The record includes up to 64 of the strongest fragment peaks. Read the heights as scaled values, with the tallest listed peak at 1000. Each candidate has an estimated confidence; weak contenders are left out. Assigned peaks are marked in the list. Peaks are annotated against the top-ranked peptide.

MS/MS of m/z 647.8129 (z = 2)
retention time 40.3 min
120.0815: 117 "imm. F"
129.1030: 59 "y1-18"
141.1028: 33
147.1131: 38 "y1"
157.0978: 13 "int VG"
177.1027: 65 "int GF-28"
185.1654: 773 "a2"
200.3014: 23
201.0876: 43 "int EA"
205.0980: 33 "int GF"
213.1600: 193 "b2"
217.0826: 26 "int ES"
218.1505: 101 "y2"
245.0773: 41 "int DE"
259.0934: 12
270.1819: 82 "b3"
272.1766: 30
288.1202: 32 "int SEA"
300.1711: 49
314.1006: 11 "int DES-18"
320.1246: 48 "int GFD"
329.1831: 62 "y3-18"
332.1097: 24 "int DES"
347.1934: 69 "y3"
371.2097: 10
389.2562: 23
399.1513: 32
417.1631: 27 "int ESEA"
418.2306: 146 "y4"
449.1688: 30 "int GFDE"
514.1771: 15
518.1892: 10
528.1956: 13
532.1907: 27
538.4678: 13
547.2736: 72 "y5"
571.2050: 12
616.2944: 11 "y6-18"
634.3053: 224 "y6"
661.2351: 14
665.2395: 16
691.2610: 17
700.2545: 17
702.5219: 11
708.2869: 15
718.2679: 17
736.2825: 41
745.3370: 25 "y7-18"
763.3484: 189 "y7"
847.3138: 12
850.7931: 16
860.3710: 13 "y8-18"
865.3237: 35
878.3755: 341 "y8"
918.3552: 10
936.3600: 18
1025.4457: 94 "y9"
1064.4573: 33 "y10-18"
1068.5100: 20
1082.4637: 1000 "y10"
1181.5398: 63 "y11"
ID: IVGFDESEAEAK [0.99]
Mods: none | Share of listed intensity explained: 88% | Bonds covered: 11 of 11 | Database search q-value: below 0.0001 | Protein match: Aspartate--tRNA ligase (aspS, A0A0B7GXJ0) | Residues whose order the peaks leave open: none

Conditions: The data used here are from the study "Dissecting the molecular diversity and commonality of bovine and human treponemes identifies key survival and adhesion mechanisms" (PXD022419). Sample conditions: organism: Treponema phagedenis; material: cell pellet. Digestion of the proteins employed trypsin. Measurements were performed with Q Exactive as the instrument.